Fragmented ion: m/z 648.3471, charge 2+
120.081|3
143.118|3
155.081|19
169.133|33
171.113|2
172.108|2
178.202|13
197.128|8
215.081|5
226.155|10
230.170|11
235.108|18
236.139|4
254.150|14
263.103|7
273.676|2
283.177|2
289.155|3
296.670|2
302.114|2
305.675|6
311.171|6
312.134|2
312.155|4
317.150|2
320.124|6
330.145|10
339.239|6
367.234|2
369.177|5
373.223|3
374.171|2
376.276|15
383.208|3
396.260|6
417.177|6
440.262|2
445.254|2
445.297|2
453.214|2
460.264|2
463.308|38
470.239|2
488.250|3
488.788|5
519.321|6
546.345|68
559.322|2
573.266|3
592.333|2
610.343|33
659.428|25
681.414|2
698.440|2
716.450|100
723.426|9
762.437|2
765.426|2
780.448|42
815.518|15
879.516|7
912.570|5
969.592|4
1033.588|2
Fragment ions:
376.276	y1 +K[TMT6plex]
463.308	y2 +S
610.343	y3 +M[Oxidation]
723.426	y4 +I
780.448	y5 +G
879.516	y6 +V
440.262	y6++
488.788	y7++ +P
1033.588	y8 +G
263.103	b2 +DF
320.124	b3 +G
417.177	b4 +P
573.266	b6 +VG
445.297	y2-H2O
546.345	y3-CH4SO
592.333	y3-H2O
659.428	y4-CH4SO
716.450	y5-CH4SO
762.437	y5-H2O
815.518	y6-CH4SO
912.570	y7-CH4SO
969.592	y8-CH4SO
302.114	b3-H2O
235.108	a2
254.150	GPV internal
311.171	GPVG internal
367.234	PVGI internal
120.081	imm F
230.170	intact tag
Proposed sequence: DFGPVGIM[Oxidation]SK[TMT6plex]
ID confidence: 0.99
Modified residues: oxidation on M8 and a TMT 6/10/11-plex tag on K10
Calculated mass: 1294.6794 Da
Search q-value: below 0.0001
Species: Mus musculus

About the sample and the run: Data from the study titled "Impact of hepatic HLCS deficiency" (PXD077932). The sample material stems from Mus musculus. Sample conditions: run type: fraction series; material: liver; genotype: Hlcs floxed; time: 24 h fasted; tmt mix: eGFP-injected control and iCre-injected Hlcs liver knockout; fraction: 16. The protease here was trypsin. Instrument and fragmentation method: Orbitrap Fusion Lumos, HCD.